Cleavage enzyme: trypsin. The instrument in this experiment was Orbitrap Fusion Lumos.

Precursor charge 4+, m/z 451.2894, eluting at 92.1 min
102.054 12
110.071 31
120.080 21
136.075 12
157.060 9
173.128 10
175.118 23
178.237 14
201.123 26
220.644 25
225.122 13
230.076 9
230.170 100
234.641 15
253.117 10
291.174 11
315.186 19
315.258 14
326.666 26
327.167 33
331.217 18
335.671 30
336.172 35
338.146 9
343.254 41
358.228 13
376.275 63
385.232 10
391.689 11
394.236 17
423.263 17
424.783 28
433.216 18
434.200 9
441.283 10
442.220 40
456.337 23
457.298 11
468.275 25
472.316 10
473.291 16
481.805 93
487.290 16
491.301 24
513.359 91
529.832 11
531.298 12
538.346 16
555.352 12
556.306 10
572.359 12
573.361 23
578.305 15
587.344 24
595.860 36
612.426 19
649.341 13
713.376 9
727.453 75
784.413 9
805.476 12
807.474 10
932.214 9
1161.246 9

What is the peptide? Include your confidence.
(tmt)-IIGVDINK(tmt)DK(tmt) [99%]

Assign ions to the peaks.
376.275 (y1+), 491.301 (y2+), 424.783 (y3++), 481.805 (y4++), 538.346 (y5++), 595.860 (y6++), 343.254 (b1+), 456.337 (b2+), 513.359 (b3+), 612.426 (b4+), 727.453 (b5+), 473.291 (y2-H2O+), 529.832 (y5-NH3++), 587.344 (y6-NH3++), 315.258 (a1+), 230.170 (tag ion)

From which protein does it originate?
alcohol dehydrogenase (ADH1C, A0ABI7ZWV5), residues 220 to 229; it is shared, with other genes numbering 1.

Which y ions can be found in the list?
y1, y2, y3, y4, y5 and y6.

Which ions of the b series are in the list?
b1, b2, b3, b4 and b5.

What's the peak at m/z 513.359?
The m/z 513.359 peak is b3+, meaning the first 3 residues (IIG), charge 1+.